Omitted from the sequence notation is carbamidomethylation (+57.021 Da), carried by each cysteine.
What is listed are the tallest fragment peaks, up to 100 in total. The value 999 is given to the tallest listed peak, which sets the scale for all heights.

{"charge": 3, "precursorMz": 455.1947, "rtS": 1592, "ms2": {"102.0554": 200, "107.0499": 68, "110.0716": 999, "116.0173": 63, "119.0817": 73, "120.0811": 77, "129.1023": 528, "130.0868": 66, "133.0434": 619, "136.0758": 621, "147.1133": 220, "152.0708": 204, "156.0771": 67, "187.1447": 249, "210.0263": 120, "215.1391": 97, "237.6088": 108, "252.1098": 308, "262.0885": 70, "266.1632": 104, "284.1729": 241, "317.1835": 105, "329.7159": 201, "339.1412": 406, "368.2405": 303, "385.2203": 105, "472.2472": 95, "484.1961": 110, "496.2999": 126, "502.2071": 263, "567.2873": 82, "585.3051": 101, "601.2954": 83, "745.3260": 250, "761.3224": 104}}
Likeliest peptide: unknown
Neutral mass: 1362.562 Da

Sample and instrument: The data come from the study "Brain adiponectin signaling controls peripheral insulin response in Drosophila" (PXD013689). Origin (species): Drosophila melanogaster. Recorded for this sample: material: whole larvae lysate; extract: anti-Myc immunoprecipitation. Protease for the digest: trypsin. Measured on Q Exactive.